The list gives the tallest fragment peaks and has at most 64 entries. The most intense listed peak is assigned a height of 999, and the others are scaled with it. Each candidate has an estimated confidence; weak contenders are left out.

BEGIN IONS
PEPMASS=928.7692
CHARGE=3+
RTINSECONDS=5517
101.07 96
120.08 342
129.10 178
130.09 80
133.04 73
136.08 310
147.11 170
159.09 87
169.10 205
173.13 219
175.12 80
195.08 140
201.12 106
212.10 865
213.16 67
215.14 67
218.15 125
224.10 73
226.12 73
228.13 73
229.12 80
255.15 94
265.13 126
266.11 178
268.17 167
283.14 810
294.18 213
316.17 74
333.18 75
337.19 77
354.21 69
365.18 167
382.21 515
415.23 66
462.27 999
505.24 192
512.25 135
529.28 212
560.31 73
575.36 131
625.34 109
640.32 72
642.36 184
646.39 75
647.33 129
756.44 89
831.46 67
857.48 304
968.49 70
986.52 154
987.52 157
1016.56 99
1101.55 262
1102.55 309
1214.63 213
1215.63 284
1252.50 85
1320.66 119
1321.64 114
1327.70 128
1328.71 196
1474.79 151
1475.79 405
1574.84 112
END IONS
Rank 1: FDFM[Oxidation]GTC[Carbamidomethyl]TYLLVGSC[Carbamidomethyl]GQNAALPAFK (90%)
PTMs: oxidation on M4, carbamidomethylation on C7 and carbamidomethylation on C15 | Theoretical neutral mass: 2783.2757 Da | Explained intensity: 25% | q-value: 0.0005 | Protein match: Mucin-2 (Fcgbp, E9Q9C6) | Precursor neutral mass: 2783.286 Da
Fragment ions:
101.07 immonium Q
120.08 immonium F
129.10 y1-H2O
130.09 y1-NH3
133.04 immonium C(cam)
136.08 immonium Y
147.11 y1
294.18 y2
316.17 internal-PAF
462.27 y4
575.36 y5
646.39 y6
831.46 y8
1016.56 y10
1252.50 b10

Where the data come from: Species listed for the study: Homo sapiens and Mus musculus. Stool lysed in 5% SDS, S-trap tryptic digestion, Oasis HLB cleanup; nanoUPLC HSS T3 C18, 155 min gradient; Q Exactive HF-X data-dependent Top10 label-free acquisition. Proteolytic enzyme: trypsin. MS/MS fragmentation: HCD.